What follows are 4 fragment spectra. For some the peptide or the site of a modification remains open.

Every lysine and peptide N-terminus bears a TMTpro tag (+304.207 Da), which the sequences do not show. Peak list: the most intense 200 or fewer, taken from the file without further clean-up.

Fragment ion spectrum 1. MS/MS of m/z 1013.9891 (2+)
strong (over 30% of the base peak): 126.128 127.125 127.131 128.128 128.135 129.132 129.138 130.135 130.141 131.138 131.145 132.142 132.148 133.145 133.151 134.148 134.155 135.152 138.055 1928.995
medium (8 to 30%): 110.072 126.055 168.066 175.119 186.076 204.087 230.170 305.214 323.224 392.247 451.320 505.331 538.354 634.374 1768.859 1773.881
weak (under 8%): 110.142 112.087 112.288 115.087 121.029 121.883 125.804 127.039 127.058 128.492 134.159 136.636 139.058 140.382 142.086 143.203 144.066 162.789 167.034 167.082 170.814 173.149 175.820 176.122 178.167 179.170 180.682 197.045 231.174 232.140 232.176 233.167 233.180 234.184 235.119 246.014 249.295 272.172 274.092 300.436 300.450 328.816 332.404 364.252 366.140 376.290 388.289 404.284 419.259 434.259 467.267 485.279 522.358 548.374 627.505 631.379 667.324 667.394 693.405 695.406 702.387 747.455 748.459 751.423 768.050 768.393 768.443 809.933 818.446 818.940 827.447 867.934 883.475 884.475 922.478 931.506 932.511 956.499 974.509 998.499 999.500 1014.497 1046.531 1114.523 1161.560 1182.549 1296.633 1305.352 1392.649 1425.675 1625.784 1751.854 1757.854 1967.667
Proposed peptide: unidentified

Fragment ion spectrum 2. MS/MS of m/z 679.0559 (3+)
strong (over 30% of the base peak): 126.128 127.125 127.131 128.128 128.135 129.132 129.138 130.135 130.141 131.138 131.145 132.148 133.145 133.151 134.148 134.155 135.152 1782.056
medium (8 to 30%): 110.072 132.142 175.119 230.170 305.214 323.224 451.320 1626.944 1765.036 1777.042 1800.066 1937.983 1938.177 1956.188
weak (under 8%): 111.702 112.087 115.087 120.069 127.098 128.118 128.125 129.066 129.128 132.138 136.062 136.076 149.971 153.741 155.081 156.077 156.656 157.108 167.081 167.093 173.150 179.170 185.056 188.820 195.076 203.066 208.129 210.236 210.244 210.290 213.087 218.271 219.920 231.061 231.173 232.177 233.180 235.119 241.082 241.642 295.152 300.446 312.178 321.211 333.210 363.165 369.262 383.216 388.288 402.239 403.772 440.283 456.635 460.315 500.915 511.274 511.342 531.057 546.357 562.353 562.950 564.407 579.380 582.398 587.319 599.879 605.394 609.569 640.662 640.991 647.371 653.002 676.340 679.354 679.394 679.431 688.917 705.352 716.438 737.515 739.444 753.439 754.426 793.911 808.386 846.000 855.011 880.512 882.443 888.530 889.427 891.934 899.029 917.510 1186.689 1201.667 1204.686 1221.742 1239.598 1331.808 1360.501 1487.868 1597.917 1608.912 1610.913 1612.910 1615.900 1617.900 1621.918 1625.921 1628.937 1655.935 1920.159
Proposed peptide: KS[Phospho]LTSNHQK
Reliability: probable
Bonds covered: 5 of 8; Stretches of unproven order: S2-T4, S5-N6
Interpreted peaks: 451.320 is y1, 579.380 is y2, 716.438 is y3, 917.510 is y5, 737.515 is b1, 369.262 is b1++, 562.353 is y2-NH3, 403.772 is b2-H3PO4++, 460.315 is b3-H3PO4++, 1221.742 is b6-H3PO4, 110.072 is immonium H, 305.214 is whole tag, 126.128 is tag reporter, 127.125 is tag reporter, 127.131 is tag reporter, 128.125 is tag reporter, 128.128 is tag reporter, 128.135 is tag reporter, 129.128 is tag reporter, 129.132 is tag reporter, 129.138 is tag reporter, 130.135 is tag reporter, 130.141 is tag reporter, 131.138 is tag reporter, 131.145 is tag reporter, 132.138 is tag reporter, 132.142 is tag reporter, 132.148 is tag reporter, 133.145 is tag reporter, 133.151 is tag reporter, 134.148 is tag reporter, 134.155 is tag reporter, 135.152 is tag reporter

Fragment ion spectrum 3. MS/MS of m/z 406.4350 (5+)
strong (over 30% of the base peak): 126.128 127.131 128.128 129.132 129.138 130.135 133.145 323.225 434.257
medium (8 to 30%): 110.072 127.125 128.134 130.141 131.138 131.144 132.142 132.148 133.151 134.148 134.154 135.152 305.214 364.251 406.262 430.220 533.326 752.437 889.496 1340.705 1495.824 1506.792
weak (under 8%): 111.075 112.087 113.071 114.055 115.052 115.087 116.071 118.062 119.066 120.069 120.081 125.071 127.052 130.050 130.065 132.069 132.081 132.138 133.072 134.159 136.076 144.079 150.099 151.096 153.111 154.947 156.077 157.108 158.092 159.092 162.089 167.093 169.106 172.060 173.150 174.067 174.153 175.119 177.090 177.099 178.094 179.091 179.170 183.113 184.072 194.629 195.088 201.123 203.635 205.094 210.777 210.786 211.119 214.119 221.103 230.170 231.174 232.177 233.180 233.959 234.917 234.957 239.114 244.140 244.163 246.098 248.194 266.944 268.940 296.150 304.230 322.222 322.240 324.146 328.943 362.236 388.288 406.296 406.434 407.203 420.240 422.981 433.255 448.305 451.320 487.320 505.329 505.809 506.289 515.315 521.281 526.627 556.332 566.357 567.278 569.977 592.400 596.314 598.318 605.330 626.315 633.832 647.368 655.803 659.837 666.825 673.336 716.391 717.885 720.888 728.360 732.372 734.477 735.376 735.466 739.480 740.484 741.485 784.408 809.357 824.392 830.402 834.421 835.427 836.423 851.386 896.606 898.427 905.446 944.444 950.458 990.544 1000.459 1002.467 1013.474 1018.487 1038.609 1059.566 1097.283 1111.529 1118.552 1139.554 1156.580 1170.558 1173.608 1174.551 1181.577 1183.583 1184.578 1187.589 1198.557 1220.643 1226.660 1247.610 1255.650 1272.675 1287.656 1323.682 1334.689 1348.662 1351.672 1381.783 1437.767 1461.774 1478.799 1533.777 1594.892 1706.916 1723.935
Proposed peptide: no confident match

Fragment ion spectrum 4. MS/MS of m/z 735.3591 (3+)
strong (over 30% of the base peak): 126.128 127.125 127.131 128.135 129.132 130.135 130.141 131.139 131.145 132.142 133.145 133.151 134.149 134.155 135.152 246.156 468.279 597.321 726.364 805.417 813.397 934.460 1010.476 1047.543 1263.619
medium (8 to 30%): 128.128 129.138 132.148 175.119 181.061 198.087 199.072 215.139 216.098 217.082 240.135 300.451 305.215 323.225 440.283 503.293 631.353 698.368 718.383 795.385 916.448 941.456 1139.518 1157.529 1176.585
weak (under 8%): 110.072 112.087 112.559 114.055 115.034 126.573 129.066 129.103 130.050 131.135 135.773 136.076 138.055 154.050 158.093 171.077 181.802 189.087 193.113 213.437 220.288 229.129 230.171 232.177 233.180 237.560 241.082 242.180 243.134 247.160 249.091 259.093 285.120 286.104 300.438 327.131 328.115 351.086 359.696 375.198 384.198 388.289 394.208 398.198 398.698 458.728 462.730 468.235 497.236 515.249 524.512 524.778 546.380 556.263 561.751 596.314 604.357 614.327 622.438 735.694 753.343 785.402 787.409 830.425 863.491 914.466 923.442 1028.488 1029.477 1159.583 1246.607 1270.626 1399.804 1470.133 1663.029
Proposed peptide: no reliable match

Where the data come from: The material is from Homo sapiens. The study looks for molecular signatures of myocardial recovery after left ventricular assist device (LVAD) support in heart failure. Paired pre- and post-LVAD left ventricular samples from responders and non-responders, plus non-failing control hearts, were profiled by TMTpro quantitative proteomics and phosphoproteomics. SP3 digestion with Lys-C/trypsin, serial TiO2 then Fe-NTA phosphopeptide enrichment, TMTpro labelling, high-pH reversed-phase fractionation into 12 fractions, nanoLC C18 on Q Exactive HF-X, MS2 by HCD. The enzyme used for digestion was trypsin. Recorded on Q Exactive HF-X. Fragment peaks have been charge-reduced to 1+ wherever their charge could be determined.